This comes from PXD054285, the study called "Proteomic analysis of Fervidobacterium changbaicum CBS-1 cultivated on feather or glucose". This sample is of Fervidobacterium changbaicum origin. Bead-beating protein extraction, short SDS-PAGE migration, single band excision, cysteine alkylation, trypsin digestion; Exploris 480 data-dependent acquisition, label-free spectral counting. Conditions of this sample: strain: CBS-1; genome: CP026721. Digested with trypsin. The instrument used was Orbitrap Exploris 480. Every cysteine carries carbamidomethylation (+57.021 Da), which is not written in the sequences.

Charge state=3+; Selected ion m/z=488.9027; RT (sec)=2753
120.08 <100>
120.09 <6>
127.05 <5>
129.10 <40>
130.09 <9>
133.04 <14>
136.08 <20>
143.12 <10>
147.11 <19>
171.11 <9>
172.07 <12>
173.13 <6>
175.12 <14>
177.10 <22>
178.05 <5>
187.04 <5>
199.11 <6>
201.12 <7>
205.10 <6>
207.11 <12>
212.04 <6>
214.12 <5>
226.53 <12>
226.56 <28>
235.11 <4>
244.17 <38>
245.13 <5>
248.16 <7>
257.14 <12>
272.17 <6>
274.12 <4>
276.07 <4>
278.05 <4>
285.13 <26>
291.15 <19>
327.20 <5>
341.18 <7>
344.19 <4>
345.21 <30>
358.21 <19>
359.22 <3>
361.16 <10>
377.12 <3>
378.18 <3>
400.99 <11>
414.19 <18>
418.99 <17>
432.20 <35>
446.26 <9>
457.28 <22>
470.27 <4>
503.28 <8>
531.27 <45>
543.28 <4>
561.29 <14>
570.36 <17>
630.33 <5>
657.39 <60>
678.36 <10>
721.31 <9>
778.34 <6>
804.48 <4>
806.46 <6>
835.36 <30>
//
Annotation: 147.11 [y(1)], 248.16 [y(2)], 345.21 [y(3)], 446.26 [y(4)], 561.29 [y(5)], 721.31 [y(6)], 361.16 [y(6)^2+], 778.34 [y(7)], 835.36 [y(8)], 285.13 [b(2)], 432.20 [b(3)], 531.27 [b(4)], 630.33 [b(5)], 344.19 [b(6)^2+], 129.10 [y(1)-H2O], 130.09 [y(1)-NH3], 327.20 [y(3)-H2O], 543.28 [y(5)-H2O], 414.19 [b(3)-H2O], 257.14 [a(2)], 503.28 [a(4)], 171.11 [internal TP-CO], 199.11 [internal TP], 214.12 [internal VGG], 276.07 [internal CD], 377.12 [internal CDT], 120.08 [immonium F], 133.04 [immonium C(cam)]
Sequence: HFFVVGGCDTPTK (confidence 99%)
Elemental formula: C66H97N17O19S; Calculated mass: 1463.6867 Da; Matched intensity: 53%; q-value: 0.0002; Protein match: Hydroxylamine reductase (hcp, A0ABX5QUP9); Precursor neutral mass: 1463.686 Da; Residues the ladder does not order: H1-F2
Probably co-isolated: GGGFSIVNPK, 2+, precursor 488.27. Ions: 172.07 [b(3)], 244.17 [y(2)], 358.21 [y(3)], 457.28 [y(4)], 570.36 [y(5)], 657.39 [y(6)]